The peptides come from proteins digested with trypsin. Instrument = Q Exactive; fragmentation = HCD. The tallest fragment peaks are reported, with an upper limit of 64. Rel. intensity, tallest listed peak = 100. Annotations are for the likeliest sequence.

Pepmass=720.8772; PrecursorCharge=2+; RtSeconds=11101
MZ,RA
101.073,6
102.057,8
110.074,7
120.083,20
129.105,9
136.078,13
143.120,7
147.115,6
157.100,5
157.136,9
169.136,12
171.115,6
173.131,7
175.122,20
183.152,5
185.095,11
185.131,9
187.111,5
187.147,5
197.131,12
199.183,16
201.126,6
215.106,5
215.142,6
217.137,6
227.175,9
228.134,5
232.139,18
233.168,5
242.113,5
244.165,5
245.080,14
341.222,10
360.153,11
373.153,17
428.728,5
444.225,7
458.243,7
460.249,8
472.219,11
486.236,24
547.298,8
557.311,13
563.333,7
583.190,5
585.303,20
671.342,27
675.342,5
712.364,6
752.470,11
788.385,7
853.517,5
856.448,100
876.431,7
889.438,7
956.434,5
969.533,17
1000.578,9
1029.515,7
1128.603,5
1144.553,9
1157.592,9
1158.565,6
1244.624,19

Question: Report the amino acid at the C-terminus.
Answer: It is arginine (R).

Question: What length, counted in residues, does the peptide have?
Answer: Residue count: 14.

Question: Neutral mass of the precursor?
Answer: 1439.740 Da, i.e. (m/z − 1.00728) × 2.

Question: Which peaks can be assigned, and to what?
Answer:
232.139  y_2
242.113  internal PSG
373.153  internal PSGM
428.728  y_8(2+)
444.225  a_5
460.249  y_4
472.219  b_5
486.236  internal PSGML
557.311  a_6
585.303  b_6
671.342  y_13(2+)
712.364  parent-NH3(2+)
856.448  y_8
969.533  y_9
1157.592  y_11
1244.624  y_12

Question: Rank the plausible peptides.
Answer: VPSGMLPALDLDGR
Assignment confidence: 99%

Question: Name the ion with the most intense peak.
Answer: You are looking at y_8 at m/z 856.448, which corresponds to the last 8 residues (PALDLDGR), charge 1+.